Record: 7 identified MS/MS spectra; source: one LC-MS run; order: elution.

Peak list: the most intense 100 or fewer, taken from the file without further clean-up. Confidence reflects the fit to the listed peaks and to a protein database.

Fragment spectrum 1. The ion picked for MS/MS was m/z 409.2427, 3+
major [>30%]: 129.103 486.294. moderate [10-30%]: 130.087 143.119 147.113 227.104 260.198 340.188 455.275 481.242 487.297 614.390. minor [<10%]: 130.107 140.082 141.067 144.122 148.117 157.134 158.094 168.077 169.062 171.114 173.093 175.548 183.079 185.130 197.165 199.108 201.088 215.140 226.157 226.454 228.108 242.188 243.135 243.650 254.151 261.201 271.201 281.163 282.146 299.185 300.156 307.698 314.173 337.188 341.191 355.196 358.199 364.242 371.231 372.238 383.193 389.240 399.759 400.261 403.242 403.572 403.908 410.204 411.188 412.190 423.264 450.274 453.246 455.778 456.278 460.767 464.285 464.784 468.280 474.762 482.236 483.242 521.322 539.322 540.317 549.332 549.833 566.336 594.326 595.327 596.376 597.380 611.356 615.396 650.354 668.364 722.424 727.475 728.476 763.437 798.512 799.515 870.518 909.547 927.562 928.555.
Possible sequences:
- QGLEALKPELK (confidence 0.99)
Mass error: -1.2 ppm
Order not fixed by the main ion series: G2-L3
Peak identities: y1-H2O 129.103, y4 486.294, y2 260.198, y1 147.113, b5-H2O 481.242, PE internal 227.104, y1-NH3 130.087, y8-H2O²⁺ 455.275, y5 614.390, y4 iso1 487.297, GL-CO internal 143.119, PEL internal 340.188, b4-NH3 411.188, y7²⁺ 399.759, AL-CO internal 157.134, y2-H2O 242.188, b6-H2O 594.326, y4²⁺ 243.650, y8-H2O²⁺ iso1 455.778, b3-NH3 282.146, precursor-H2O³⁺ 403.242, y4-H2O 468.280, b2-NH3 169.062, b2-H2O 168.077, LE internal 243.135, PE-CO internal 199.108, EA-CO internal 173.093, y2 iso1 261.201, y6²⁺ 364.242, EA internal 201.088, y6 727.475, y5 iso1 615.396, y7²⁺ iso1 400.261, GL internal 171.114, LEA internal 314.173, y1-H2O iso1 130.107, LE-CO internal 215.140, y7 798.512, y8 927.562, b3-H2O 281.163, b6-H2O iso1 595.327, y8²⁺ iso1 464.784, y3-H2O 371.231, y6 iso1 728.476, y3 389.240, y5²⁺ 307.698, y8²⁺ 464.285, b9-H2O²⁺ 474.762, y10²⁺ 549.332, b7-H2O 722.424, y5-H2O 596.376, AL internal 185.130, y8-H2O 909.547, PE internal iso1 228.108, KPE internal 355.196, KPE-H2O internal 337.188, y7 iso1 799.515, y8-H2O²⁺ iso2 456.278, GL-CO internal iso1 144.122, y5-NH3²⁺ 299.185, GLE internal 300.156, PEL internal iso1 341.191, y5-H2O iso1 597.380, KP internal 226.157, y1 iso1 148.117, b4-NH3 iso1 412.190, y10²⁺ iso1 549.833, EA-H2O internal 183.079, a2 158.094, y3-H2O iso1 372.238

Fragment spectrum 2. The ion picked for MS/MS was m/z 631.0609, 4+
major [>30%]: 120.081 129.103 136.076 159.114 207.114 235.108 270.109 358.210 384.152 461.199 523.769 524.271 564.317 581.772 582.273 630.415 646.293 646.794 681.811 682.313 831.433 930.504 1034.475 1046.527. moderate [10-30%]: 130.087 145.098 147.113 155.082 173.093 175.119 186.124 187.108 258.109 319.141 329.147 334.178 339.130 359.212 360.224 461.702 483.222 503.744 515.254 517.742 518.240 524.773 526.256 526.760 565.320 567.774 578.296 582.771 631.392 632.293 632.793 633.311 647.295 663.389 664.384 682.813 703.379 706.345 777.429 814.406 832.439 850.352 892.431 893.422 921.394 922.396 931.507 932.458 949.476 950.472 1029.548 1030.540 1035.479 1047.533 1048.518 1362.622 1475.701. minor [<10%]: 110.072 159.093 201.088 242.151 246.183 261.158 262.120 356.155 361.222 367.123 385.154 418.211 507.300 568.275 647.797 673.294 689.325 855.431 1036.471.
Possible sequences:
- SVEMHHEALQEALPGDNVGFNVK (confidence 0.99)
Mass error: +3.1 ppm
Order not fixed by the main ion series: S1-V2, E3-E7, G15-D16
Peak identities: b11²⁺ 646.293, y5 564.317, b10²⁺ 581.772, Imm-F 120.081, b11²⁺ iso1 646.794, b12²⁺ 681.811, y10²⁺ 523.769, PGDN internal 384.152, b10²⁺ iso1 582.273, b9 1034.475, PGD internal 270.109, b12²⁺ iso1 682.313, y10²⁺ iso1 524.271, y1-H2O 129.103, y10 1046.527, a2 159.114, b8²⁺ 461.199, y1 147.113, b11²⁺ iso2 647.295, y5 iso1 565.320, b8 921.394, y9 949.476, b9 iso1 1035.479, y10 iso1 1047.533, b10²⁺ iso2 582.771, b9²⁺ 517.742, GFN internal 319.141, b2 187.108, QE internal 258.109, QEA internal 329.147, b12²⁺ iso2 682.813, EA-CO internal 173.093, b8²⁺ iso1 461.702, y1-NH3 130.087, b7 850.352, b9²⁺ iso1 518.240, PG internal 155.082, y6 663.389, b8 iso1 922.396, y10-NH3²⁺ 515.254, y3 360.224, b13 1475.701, b12 1362.622, y9-NH3 932.458, y7 777.429, y9 iso1 950.472, PGDNV internal 483.222, y10²⁺ iso2 524.773, PGDN internal iso1 385.154, FN internal 262.120, b11²⁺ iso3 647.797, EA internal 201.088, Imm-H 110.072, y4 507.300, NVGF internal 418.211, y2 246.183, LQ internal 242.151, b12-NH3²⁺ 673.294

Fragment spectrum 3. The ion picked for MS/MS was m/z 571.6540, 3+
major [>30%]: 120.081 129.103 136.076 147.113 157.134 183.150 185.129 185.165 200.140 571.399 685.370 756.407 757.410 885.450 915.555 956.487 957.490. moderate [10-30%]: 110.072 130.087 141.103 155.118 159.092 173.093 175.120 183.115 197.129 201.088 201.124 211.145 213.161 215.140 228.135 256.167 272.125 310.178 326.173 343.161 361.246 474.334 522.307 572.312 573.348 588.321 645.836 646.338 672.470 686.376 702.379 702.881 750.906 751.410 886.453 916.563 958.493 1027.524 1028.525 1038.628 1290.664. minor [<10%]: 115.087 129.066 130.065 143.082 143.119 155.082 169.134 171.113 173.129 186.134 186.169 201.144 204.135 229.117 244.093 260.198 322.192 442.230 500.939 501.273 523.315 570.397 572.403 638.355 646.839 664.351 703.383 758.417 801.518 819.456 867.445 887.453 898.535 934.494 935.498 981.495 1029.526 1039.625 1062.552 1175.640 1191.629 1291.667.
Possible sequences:
- LVPIDLQNRPAWYK (confidence 0.99)
Mass error: -0.5 ppm
Order not fixed by the main ion series: L1-V2, N8-R9, P10-W12
Peak identities: y1-H2O 129.103, Imm-Y 136.076, a2 185.165, y1 147.113, y10²⁺ 645.836, y1-NH3 130.087, y10²⁺ iso1 646.338, Imm-W 159.092, y11²⁺ 702.379, y2 310.178, y12²⁺ iso1 751.410, b2 213.161, y12²⁺ 750.906, y10 1290.664, y11²⁺ iso1 702.881, y9²⁺ 588.321, y10 iso1 1291.667, y12³⁺ 500.939, y10²⁺ iso2 646.839, y12³⁺ iso1 501.273, y11²⁺ iso2 703.383, y8 1062.552, y5 664.351, y7 934.494, y9 1175.640, y7 iso1 935.498, a2 iso1 186.169
Apparently also in the isolation window: LAAEAYSIFR (2+, m/z 570.81): y1 175.120, b2 185.129, b3 256.167, y4 522.307, y5 685.370, y6 756.407, y7 885.450, y8 956.487, y9 1027.524

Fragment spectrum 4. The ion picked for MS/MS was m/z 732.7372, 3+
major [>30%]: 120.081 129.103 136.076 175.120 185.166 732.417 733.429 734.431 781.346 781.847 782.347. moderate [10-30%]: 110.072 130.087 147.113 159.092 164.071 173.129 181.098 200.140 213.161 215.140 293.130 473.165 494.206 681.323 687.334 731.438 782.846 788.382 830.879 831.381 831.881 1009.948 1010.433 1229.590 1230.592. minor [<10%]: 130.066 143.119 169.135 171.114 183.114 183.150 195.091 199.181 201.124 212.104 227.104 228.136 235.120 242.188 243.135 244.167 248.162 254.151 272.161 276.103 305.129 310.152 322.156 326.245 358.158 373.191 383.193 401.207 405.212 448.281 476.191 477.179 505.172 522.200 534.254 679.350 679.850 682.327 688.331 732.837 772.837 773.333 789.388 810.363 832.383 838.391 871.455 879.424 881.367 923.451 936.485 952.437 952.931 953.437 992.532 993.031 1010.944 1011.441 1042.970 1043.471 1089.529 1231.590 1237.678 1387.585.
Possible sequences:
- VLLEGTLLKPNMVTPGSDSPK (confidence 0.99)
Mass error: +1.2 ppm
Order not fixed by the main ion series: V1-L2, G5-L8, P10-V13, P15-S19
Peak identities: y1-H2O 129.103, a2 185.166, b2 213.161, y12 1229.590, y7 687.334, y1 147.113, y12 iso1 1230.592, y1-NH3 130.087, y8 788.382, GTL-H2O internal 254.151, y2 244.167, y12 iso2 1231.590, y7 iso1 688.331, y13²⁺ 679.350, y8 iso1 789.388, y17²⁺ 871.455, y19²⁺ 992.532, GTL internal 272.161, LEGT internal 401.207, y19²⁺ iso1 993.031, y13²⁺ iso1 679.850, b3 326.245

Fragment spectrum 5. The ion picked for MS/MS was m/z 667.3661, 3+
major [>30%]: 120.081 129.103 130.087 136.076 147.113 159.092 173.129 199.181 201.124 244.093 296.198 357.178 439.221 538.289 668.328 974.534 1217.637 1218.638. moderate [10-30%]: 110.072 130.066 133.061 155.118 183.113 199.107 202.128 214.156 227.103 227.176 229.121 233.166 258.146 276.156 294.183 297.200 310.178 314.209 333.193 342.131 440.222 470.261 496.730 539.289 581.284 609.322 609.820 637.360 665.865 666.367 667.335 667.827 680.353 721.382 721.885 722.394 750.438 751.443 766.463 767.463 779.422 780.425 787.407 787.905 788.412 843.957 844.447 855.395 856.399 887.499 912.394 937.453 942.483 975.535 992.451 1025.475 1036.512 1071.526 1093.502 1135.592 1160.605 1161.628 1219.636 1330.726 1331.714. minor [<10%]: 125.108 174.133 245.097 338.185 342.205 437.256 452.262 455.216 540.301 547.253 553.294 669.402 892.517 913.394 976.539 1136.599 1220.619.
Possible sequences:
- LSLLDQIGWSHLVVYEK (confidence 0.99)
Mass error: -0.7 ppm
Order not fixed by the main ion series: L1-S2, D5-Q6
Peak identities: a2 173.129, b2 201.124, y1 147.113, y10 1217.637, b3-H2O 296.198, DQ internal 244.093, y10 iso1 1218.638, LDQ internal 357.178, Imm-Y 136.076, y3 439.221, y1-H2O 129.103, y1-NH3 130.087, LL-CO internal 199.181, y8 974.534, Imm-W 159.092, y4 538.289, y2-H2O 258.146, y2 276.156, Imm-H 110.072, y12-NH3²⁺ 721.382, y5 637.360, y8 iso1 975.535, b3 314.209, y10²⁺ 609.322, y5-H2O²⁺ 310.178, y6 750.438, y13²⁺ iso1 787.905, y7 887.499, y9 1160.605, y2-NH3²⁺ 130.066, b2-H2O 183.113, y10 iso2 1219.636, LD internal 229.121, LL internal 227.176, y13²⁺ 787.407, y11 1330.726, y10²⁺ iso1 609.820, y12-NH3²⁺ iso1 721.885, y3 iso1 440.222, y4 iso1 539.289, y6 iso1 751.443, LLDQ internal 470.261, b3-H2O iso1 297.200, y14²⁺ 843.957, y13²⁺ iso2 788.412, b2 iso1 202.128, LLD internal 342.205, SHLV internal 437.256, y8 iso2 976.539, SHL internal 338.185, a2 iso1 174.133, DQ internal iso1 245.097

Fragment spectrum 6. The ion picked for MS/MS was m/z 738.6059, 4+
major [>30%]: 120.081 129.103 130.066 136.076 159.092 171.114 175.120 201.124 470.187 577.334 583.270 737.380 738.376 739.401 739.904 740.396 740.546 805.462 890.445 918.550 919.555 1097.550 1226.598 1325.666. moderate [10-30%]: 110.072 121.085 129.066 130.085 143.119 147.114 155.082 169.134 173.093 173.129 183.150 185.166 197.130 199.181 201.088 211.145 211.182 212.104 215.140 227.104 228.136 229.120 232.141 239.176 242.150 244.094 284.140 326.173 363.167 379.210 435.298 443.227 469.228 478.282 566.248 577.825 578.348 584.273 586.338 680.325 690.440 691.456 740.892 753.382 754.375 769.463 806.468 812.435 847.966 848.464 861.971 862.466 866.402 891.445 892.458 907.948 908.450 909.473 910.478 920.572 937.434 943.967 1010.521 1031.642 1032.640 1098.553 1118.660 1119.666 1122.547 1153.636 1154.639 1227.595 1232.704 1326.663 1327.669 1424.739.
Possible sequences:
- NPEEIPWAEAGADFVVESTGVFTDKDK (confidence 0.99)
Mass error: +2.5 ppm
Order not fixed by the main ion series: N1-P2, E9-A10, G11-F14, G20-V21, F22-D26
Peak identities: Imm-F 120.081, Imm-W 159.092, y1-H2O 129.103, b5 583.270, y12 1325.666, b4 470.187, y10 1097.550, y11 1226.598, y12 iso1 1326.663, y1 147.114, y11 iso1 1227.595, y8 909.473, y6 753.382, y10 iso1 1098.553, b6 680.325, y17²⁺ 907.948, b2 212.104, GAD internal 244.094, b7 866.402, y9 1010.521, b5 iso1 584.273, b8 937.434, y13 1424.739, y17²⁺ iso1 908.450, y8 iso1 910.478, y12 iso2 1327.669, Imm-F iso1 121.085, b5-NH3 566.248, y1-NH3 130.085

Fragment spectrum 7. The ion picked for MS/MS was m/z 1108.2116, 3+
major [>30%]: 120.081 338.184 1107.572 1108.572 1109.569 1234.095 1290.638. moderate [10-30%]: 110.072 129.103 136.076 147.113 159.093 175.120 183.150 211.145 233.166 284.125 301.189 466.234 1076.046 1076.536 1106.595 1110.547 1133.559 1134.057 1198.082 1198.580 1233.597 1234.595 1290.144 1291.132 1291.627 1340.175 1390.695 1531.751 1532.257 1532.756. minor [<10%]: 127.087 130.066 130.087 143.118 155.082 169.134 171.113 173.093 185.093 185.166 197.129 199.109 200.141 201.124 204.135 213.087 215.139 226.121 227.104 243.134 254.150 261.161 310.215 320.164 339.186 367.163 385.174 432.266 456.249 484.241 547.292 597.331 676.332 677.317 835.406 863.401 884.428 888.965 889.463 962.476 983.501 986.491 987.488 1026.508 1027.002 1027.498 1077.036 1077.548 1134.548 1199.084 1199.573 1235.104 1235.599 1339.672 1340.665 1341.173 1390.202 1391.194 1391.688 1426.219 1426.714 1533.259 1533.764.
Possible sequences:
- IFPDATVIAEDVSGMPGLGRPVSEGGIGFDYR (confidence 0.90)
Mass error: -6.3 ppm
Order not fixed by the main ion series: I1-F2, P3-A5, S13-M15, P16-E24, G25-D30
Peak identities: Imm-F 120.081, y2 338.184, y25²⁺ iso1 1290.638, y24²⁺ iso1 1234.095, y25²⁺ 1290.144, y24²⁺ iso2 1234.595, y24²⁺ 1233.597, Imm-Y 136.076, y25²⁺ iso2 1291.132, y1 175.120, y30²⁺ iso1 1532.257, a2 233.166, y30²⁺ iso2 1532.756, y25²⁺ iso3 1291.627, PDA internal 284.125, y26²⁺ iso1 1340.175, y23²⁺ iso1 1198.580, y30²⁺ 1531.751, y22²⁺ 1133.559, y21²⁺ 1076.046, y22²⁺ iso1 1134.057, y23²⁺ 1198.082, y27²⁺ iso1 1390.695, b2 261.161, y24²⁺ iso3 1235.104, y17²⁺ iso1 889.463, y20²⁺ 1026.508, y17²⁺ 888.965, y30²⁺ iso3 1533.259, y20²⁺ iso1 1027.002, y26²⁺ 1339.672, PDATV internal 484.241, y27²⁺ iso2 1391.194, y26²⁺ iso2 1340.665, PDAT internal 385.174, y23²⁺ iso2 1199.084, y20²⁺ iso2 1027.498, y27²⁺ 1390.202, y2 iso1 339.186, y8 884.428, y27²⁺ iso3 1391.688, PDATVI internal 597.331, y26²⁺ iso3 1341.173

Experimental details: The protease used was trypsin. Fragmentation used: HCD.